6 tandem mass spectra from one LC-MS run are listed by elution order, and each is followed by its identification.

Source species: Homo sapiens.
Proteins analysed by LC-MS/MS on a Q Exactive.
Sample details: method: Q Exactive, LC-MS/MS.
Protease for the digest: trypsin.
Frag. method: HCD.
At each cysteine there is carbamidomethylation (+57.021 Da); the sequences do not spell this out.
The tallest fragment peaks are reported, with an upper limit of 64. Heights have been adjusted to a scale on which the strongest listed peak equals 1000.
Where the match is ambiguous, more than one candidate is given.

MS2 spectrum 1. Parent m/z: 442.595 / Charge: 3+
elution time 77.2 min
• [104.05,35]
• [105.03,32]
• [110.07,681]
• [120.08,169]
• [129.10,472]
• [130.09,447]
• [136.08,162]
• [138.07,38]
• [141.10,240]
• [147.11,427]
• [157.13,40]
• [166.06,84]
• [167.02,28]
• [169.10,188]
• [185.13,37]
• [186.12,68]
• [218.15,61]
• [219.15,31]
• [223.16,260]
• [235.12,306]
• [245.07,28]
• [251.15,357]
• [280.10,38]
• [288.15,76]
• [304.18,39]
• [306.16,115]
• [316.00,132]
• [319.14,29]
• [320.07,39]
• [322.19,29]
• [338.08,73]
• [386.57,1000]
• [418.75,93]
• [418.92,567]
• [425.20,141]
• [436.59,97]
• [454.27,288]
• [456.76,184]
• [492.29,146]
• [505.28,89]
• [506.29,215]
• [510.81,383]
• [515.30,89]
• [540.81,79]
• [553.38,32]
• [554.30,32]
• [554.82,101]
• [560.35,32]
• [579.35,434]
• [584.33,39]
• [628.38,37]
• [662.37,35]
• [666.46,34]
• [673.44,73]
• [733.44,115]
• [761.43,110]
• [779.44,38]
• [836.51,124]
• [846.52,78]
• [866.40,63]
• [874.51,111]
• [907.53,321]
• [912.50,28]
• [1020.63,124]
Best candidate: APHLAYLRTGVK, confident, 99%
PTMs: none | Calculated monoisotopic mass: 1324.7616 Da | Explained intensity: 74% | Protein's organism: Homo sapiens | Observed mass: 1324.763 Da
Peaks accounted for:
• [104.05,35] [?]
• [105.03,32] [?]
• [110.07,681] [immonium H]
• [120.08,169] [?]
• [129.10,472] [y1-H2O]
• [130.09,447] [y1-NH3]
• [136.08,162] [immonium Y]
• [138.07,38] [?]
• [141.10,240] [a2]
• [147.11,427] [y1]
• [157.13,40] [int LA-CO]
• [166.06,84] [?]
• [167.02,28] [?]
• [169.10,188] [b2]
• [185.13,37] [int LA]
• [186.12,68] [?]
• [218.15,61] [?]
• [219.15,31] [?]
• [223.16,260] [int HL-CO]
• [235.12,306] [int PH]
• [245.07,28] [?]
• [251.15,357] [int HL]
• [280.10,38] [?]
• [288.15,76] [b3-H2O]
• [304.18,39] [?]
• [306.16,115] [b3]
• [316.00,132] [?]
• [319.14,29] [?]
• [320.07,39] [?]
• [322.19,29] [int HLA]
• [338.08,73] [?]
• [386.57,1000] [y10+++]
• [418.75,93] [y7++]
• [418.92,567] [y11+++]
• [425.20,141] [?]
• [436.59,97] [p-H2O+++]
• [454.27,288] [y8++]
• [456.76,184] [?]
• [492.29,146] [?]
• [505.28,89] [?]
• [506.29,215] [?]
• [510.81,383] [y9++]
• [515.30,89] [?]
• [540.81,79] [b10++]
• [553.38,32] [?]
• [554.30,32] [?]
• [554.82,101] [?]
• [560.35,32] [y5]
• [579.35,434] [y10++]
• [584.33,39] [?]
• [628.38,37] [?]
• [662.37,35] [?]
• [666.46,34] [?]
• [673.44,73] [y6]
• [733.44,115] [?]
• [761.43,110] [?]
• [779.44,38] [?]
• [836.51,124] [y7]
• [846.52,78] [?]
• [866.40,63] [?]
• [874.51,111] [?]
• [907.53,321] [y8]
• [912.50,28] [?]
• [1020.63,124] [y9]

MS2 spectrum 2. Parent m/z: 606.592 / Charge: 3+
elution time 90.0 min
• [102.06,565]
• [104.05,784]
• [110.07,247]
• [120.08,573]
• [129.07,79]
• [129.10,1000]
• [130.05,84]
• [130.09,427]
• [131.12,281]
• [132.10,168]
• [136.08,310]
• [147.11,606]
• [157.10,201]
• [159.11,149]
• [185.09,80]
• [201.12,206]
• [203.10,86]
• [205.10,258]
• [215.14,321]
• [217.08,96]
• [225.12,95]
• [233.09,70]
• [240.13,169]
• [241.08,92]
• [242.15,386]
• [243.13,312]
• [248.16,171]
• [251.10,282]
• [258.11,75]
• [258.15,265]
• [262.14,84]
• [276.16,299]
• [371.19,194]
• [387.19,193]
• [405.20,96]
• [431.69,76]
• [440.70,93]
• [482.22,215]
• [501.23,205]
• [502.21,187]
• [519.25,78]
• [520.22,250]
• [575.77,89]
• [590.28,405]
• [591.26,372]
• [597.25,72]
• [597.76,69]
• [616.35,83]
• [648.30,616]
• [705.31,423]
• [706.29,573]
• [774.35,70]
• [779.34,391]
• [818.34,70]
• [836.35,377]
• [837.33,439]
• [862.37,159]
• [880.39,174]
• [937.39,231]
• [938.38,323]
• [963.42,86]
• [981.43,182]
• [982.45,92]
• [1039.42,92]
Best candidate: KQEDFMTTMDAN[Deamidated]EEK, confident, 99%
PTMs: deamidation on N12 | Calculated monoisotopic mass: 1816.7495 Da | Explained intensity: 62% | Protein's organism: Homo sapiens | Observed mass: 1816.754 Da
Peaks accounted for:
• [102.06,565] [immonium E]
• [104.05,784] [immonium M]
• [110.07,247] [?]
• [120.08,573] [immonium F]
• [129.07,79] [?]
• [129.10,1000] [y1-H2O]
• [130.05,84] [?]
• [130.09,427] [y1-NH3]
• [131.12,281] [?]
• [132.10,168] [?]
• [136.08,310] [?]
• [147.11,606] [y1]
• [157.10,201] [?]
• [159.11,149] [?]
• [185.09,80] [b3-NH3++]
• [201.12,206] [?]
• [203.10,86] [y3++]
• [205.10,258] [int MT-CO]
• [215.14,321] [?]
• [217.08,96] [?]
• [225.12,95] [?]
• [233.09,70] [int MT]
• [240.13,169] [b2-NH3]
• [241.08,92] [?]
• [242.15,386] [?]
• [243.13,312] [?]
• [248.16,171] [?]
• [251.10,282] [?]
• [258.11,75] [int QE]
• [258.15,265] [y2-H2O]
• [262.14,84] [?]
• [276.16,299] [y2]
• [371.19,194] [?]
• [387.19,193] [y3-H2O]
• [405.20,96] [y3]
• [431.69,76] [b7-H2O++]
• [440.70,93] [b7++]
• [482.22,215] [b8-H2O++]
• [501.23,205] [b4]
• [502.21,187] [?]
• [519.25,78] [?]
• [520.22,250] [y4]
• [575.77,89] [?]
• [590.28,405] [?]
• [591.26,372] [y5]
• [597.25,72] [?]
• [597.76,69] [?]
• [616.35,83] [?]
• [648.30,616] [b5]
• [705.31,423] [?]
• [706.29,573] [y6]
• [774.35,70] [?]
• [779.34,391] [b6]
• [818.34,70] [?]
• [836.35,377] [?]
• [837.33,439] [y7]
• [862.37,159] [b7-H2O]
• [880.39,174] [b7]
• [937.39,231] [?]
• [938.38,323] [y8]
• [963.42,86] [b8-H2O]
• [981.43,182] [b8]
• [982.45,92] [?]
• [1039.42,92] [y9]

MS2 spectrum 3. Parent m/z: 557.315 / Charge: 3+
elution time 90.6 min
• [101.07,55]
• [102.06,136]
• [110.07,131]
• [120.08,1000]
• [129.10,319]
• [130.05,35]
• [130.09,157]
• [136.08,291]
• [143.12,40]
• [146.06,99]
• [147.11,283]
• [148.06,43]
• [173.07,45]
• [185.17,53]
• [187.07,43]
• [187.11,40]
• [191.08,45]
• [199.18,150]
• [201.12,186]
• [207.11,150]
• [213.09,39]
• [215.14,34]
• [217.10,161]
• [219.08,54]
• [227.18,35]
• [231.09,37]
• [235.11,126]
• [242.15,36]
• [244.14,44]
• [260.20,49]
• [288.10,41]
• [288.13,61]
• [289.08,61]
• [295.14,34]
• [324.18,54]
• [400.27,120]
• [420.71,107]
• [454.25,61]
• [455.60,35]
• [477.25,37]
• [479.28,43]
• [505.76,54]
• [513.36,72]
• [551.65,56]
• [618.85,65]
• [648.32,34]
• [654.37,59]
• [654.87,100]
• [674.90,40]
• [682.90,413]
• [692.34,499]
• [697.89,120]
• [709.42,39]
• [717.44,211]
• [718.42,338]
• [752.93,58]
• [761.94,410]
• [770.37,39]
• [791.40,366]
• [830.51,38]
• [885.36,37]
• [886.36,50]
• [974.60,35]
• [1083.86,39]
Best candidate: FSAPRHGSLGFLPRK, confident, 99%
PTMs: none | Calculated monoisotopic mass: 1668.9212 Da | Explained intensity: 59% | Protein's organism: Homo sapiens | Observed mass: 1668.923 Da
Peaks accounted for:
• [101.07,55] [?]
• [102.06,136] [?]
• [110.07,131] [immonium H]
• [120.08,1000] [immonium F]
• [129.10,319] [y1-H2O]
• [130.05,35] [?]
• [130.09,157] [y1-NH3]
• [136.08,291] [?]
• [143.12,40] [?]
• [146.06,99] [?]
• [147.11,283] [y1]
• [148.06,43] [?]
• [173.07,45] [?]
• [185.17,53] [?]
• [187.07,43] [?]
• [187.11,40] [?]
• [191.08,45] [?]
• [199.18,150] [?]
• [201.12,186] [int SL]
• [207.11,150] [a2]
• [213.09,39] [?]
• [215.14,34] [?]
• [217.10,161] [b2-H2O]
• [219.08,54] [?]
• [227.18,35] [?]
• [231.09,37] [?]
• [235.11,126] [b2]
• [242.15,36] [?]
• [244.14,44] [?]
• [260.20,49] [?]
• [288.10,41] [?]
• [288.13,61] [b3-H2O]
• [289.08,61] [?]
• [295.14,34] [?]
• [324.18,54] [?]
• [400.27,120] [y3]
• [420.71,107] [b8++]
• [454.25,61] [?]
• [455.60,35] [?]
• [477.25,37] [b9++]
• [479.28,43] [y9-NH3++]
• [505.76,54] [b10++]
• [513.36,72] [y4]
• [551.65,56] [p-NH3+++]
• [618.85,65] [?]
• [648.32,34] [?]
• [654.37,59] [?]
• [654.87,100] [?]
• [674.90,40] [?]
• [682.90,413] [y12++]
• [692.34,499] [?]
• [697.89,120] [?]
• [709.42,39] [y13-H2O++]
• [717.44,211] [y6]
• [718.42,338] [y13++]
• [752.93,58] [y14-H2O++]
• [761.94,410] [y14++]
• [770.37,39] [?]
• [791.40,366] [?]
• [830.51,38] [?]
• [885.36,37] [?]
• [886.36,50] [?]
• [974.60,35] [?]
• [1083.86,39] [?]

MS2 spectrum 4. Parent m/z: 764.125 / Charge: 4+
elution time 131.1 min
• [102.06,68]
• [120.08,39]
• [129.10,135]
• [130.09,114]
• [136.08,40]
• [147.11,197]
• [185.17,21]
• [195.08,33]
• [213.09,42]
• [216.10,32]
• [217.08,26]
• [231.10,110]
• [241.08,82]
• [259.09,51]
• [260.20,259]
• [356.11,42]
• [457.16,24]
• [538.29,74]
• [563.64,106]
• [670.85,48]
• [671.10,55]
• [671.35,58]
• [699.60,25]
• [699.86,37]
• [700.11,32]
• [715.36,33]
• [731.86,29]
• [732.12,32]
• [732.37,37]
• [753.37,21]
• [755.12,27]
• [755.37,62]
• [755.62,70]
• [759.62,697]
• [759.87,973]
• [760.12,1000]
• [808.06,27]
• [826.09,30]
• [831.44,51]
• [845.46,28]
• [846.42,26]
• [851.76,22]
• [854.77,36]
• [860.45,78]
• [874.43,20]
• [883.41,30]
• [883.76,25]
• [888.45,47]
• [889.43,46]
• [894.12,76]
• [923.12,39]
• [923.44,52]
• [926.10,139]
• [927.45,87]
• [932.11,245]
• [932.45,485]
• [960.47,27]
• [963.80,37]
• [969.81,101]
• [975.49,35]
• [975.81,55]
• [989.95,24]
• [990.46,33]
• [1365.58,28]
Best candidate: EEDTSGYRAQIDNLTRENRSLSEEIK, probable, 90%
PTMs: none | Calculated monoisotopic mass: 3052.4697 Da | Explained intensity: 83% | Protein's organism: Homo sapiens | Observed mass: 3052.471 Da
Peaks accounted for:
• [102.06,68] [a1]
• [120.08,39] [?]
• [129.10,135] [y1-H2O]
• [130.09,114] [y1-NH3]
• [136.08,40] [immonium Y]
• [147.11,197] [y1]
• [185.17,21] [?]
• [195.08,33] [?]
• [213.09,42] [?]
• [216.10,32] [?]
• [217.08,26] [int DT]
• [231.10,110] [a2]
• [241.08,82] [b2-H2O]
• [259.09,51] [b2]
• [260.20,259] [y2]
• [356.11,42] [b3-H2O]
• [457.16,24] [b4-H2O]
• [538.29,74] [y9++]
• [563.64,106] [y14+++]
• [670.85,48] [y23++++]
• [671.10,55] [y23++++ isotope]
• [671.35,58] [y23++++ 2nd isotope]
• [699.60,25] [y24++++]
• [699.86,37] [y24++++ isotope]
• [700.11,32] [y24++++ 2nd isotope]
• [715.36,33] [?]
• [731.86,29] [y25++++]
• [732.12,32] [y25++++ isotope]
• [732.37,37] [y25++++ 2nd isotope]
• [753.37,21] [?]
• [755.12,27] [?]
• [755.37,62] [?]
• [755.62,70] [?]
• [759.62,697] [p-H2O++++]
• [759.87,973] [p-NH3++++]
• [760.12,1000] [p-NH3++++ isotope]
• [808.06,27] [?]
• [826.09,30] [?]
• [831.44,51] [y21+++]
• [845.46,28] [?]
• [846.42,26] [?]
• [851.76,22] [?]
• [854.77,36] [?]
• [860.45,78] [y22+++]
• [874.43,20] [?]
• [883.41,30] [?]
• [883.76,25] [?]
• [888.45,47] [?]
• [889.43,46] [?]
• [894.12,76] [y23+++]
• [923.12,39] [?]
• [923.44,52] [?]
• [926.10,139] [?]
• [927.45,87] [?]
• [932.11,245] [b24+++]
• [932.45,485] [b24+++ isotope]
• [960.47,27] [?]
• [963.80,37] [?]
• [969.81,101] [b25+++]
• [975.49,35] [y25+++]
• [975.81,55] [?]
• [989.95,24] [b17++]
• [990.46,33] [b17++ isotope]
• [1365.58,28] [b12]

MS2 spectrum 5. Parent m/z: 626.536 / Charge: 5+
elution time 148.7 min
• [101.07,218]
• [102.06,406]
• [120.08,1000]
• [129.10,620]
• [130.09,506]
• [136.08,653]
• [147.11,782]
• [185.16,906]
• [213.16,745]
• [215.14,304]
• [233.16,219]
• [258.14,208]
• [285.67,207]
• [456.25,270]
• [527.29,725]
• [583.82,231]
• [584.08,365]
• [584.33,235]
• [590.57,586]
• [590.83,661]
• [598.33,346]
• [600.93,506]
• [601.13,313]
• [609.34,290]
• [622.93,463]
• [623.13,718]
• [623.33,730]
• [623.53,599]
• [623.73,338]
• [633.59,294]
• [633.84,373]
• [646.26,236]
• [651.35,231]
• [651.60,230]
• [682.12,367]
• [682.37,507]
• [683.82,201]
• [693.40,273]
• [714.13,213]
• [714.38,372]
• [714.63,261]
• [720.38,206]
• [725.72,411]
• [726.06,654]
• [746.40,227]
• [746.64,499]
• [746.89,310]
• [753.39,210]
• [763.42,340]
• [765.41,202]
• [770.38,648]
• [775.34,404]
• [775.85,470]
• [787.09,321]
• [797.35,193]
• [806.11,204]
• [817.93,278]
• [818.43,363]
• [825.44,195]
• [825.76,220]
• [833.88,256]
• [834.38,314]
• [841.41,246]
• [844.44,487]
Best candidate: ERGLAAGDAIAEIRRLRPGSIETYEQEK, probable, 90%
PTMs: none | Calculated monoisotopic mass: 3127.6374 Da | Explained intensity: 44% | Protein's organism: Homo sapiens | Observed mass: 3127.644 Da
Peaks accounted for:
• [101.07,218] [immonium Q]
• [102.06,406] [a1]
• [120.08,1000] [?]
• [129.10,620] [y1-H2O]
• [130.09,506] [y1-NH3]
• [136.08,653] [immonium Y]
• [147.11,782] [y1]
• [185.16,906] [?]
• [213.16,745] [?]
• [215.14,304] [?]
• [233.16,219] [?]
• [258.14,208] [y2-H2O]
• [285.67,207] [?]
• [456.25,270] [b4]
• [527.29,725] [b5]
• [583.82,231] [?]
• [584.08,365] [?]
• [584.33,235] [?]
• [590.57,586] [?]
• [590.83,661] [?]
• [598.33,346] [b6]
• [600.93,506] [?]
• [601.13,313] [?]
• [609.34,290] [?]
• [622.93,463] [p-H2O^5]
• [623.13,718] [p-NH3^5]
• [623.33,730] [p-NH3^5 isotope]
• [623.53,599] [p-NH3^5 2nd isotope]
• [623.73,338] [p-NH3^5 3rd isotope]
• [633.59,294] [?]
• [633.84,373] [?]
• [646.26,236] [?]
• [651.35,231] [?]
• [651.60,230] [?]
• [682.12,367] [?]
• [682.37,507] [?]
• [683.82,201] [?]
• [693.40,273] [?]
• [714.13,213] [?]
• [714.38,372] [?]
• [714.63,261] [?]
• [720.38,206] [?]
• [725.72,411] [y18+++]
• [726.06,654] [y18+++ isotope]
• [746.40,227] [?]
• [746.64,499] [?]
• [746.89,310] [?]
• [753.39,210] [?]
• [763.42,340] [y19+++]
• [765.41,202] [?]
• [770.38,648] [b8]
• [775.34,404] [?]
• [775.85,470] [?]
• [787.09,321] [y20+++]
• [797.35,193] [y6]
• [806.11,204] [?]
• [817.93,278] [?]
• [818.43,363] [?]
• [825.44,195] [y21+++]
• [825.76,220] [?]
• [833.88,256] [?]
• [834.38,314] [?]
• [841.41,246] [b9]
• [844.44,487] [y22+++]

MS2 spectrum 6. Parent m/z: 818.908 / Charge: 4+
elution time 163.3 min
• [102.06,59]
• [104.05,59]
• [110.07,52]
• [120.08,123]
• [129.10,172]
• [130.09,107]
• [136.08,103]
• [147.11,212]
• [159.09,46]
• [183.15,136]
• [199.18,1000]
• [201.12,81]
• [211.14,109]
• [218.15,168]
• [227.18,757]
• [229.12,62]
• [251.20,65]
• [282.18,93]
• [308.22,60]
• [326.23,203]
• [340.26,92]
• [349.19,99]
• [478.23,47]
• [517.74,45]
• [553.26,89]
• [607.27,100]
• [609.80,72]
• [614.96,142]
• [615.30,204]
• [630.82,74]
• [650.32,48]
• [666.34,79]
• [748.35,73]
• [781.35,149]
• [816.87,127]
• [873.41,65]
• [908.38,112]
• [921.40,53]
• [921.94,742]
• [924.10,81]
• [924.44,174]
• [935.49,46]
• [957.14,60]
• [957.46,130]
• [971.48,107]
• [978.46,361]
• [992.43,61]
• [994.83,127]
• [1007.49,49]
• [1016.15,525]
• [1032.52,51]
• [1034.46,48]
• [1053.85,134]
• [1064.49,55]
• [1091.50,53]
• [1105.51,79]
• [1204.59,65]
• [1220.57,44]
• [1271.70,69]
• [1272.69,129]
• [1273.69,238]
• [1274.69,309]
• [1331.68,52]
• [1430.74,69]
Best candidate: ILIYNRPNM[Oxidation]EAVPLAPGRDLDWDEEMAK, confident, 99%
PTMs: oxidation on M9 | Calculated monoisotopic mass: 3271.6006 Da | Explained intensity: 73% | Protein's organism: Homo sapiens | Observed mass: 3271.603 Da
Peaks accounted for:
• [102.06,59] [immonium E]
• [104.05,59] [immonium M]
• [110.07,52] [?]
• [120.08,123] [?]
• [129.10,172] [y1-H2O]
• [130.09,107] [y1-NH3]
• [136.08,103] [immonium Y]
• [147.11,212] [y1]
• [159.09,46] [immonium W]
• [183.15,136] [int PL-CO]
• [199.18,1000] [a2]
• [201.12,81] [y2-NH3]
• [211.14,109] [int PL]
• [218.15,168] [y2]
• [227.18,757] [b2]
• [229.12,62] [int DL]
• [251.20,65] [?]
• [282.18,93] [int PLA]
• [308.22,60] [?]
• [326.23,203] [?]
• [340.26,92] [b3]
• [349.19,99] [y3]
• [478.23,47] [y4]
• [517.74,45] [?]
• [553.26,89] [?]
• [607.27,100] [y5]
• [609.80,72] [?]
• [614.96,142] [y16+++]
• [615.30,204] [y16+++ isotope]
• [630.82,74] [b10++]
• [650.32,48] [?]
• [666.34,79] [b11++]
• [748.35,73] [?]
• [781.35,149] [y13++]
• [816.87,127] [y14++]
• [873.41,65] [y15++]
• [908.38,112] [y7]
• [921.40,53] [?]
• [921.94,742] [y16++]
• [924.10,81] [y24+++]
• [924.44,174] [y24+++ isotope]
• [935.49,46] [?]
• [957.14,60] [?]
• [957.46,130] [?]
• [971.48,107] [y17++]
• [978.46,361] [y25+++]
• [992.43,61] [?]
• [994.83,127] [?]
• [1007.49,49] [?]
• [1016.15,525] [y26+++]
• [1032.52,51] [?]
• [1034.46,48] [?]
• [1053.85,134] [y27+++]
• [1064.49,55] [?]
• [1091.50,53] [?]
• [1105.51,79] [?]
• [1204.59,65] [?]
• [1220.57,44] [?]
• [1271.70,69] [?]
• [1272.69,129] [?]
• [1273.69,238] [?]
• [1274.69,309] [?]
• [1331.68,52] [b11]
• [1430.74,69] [b12]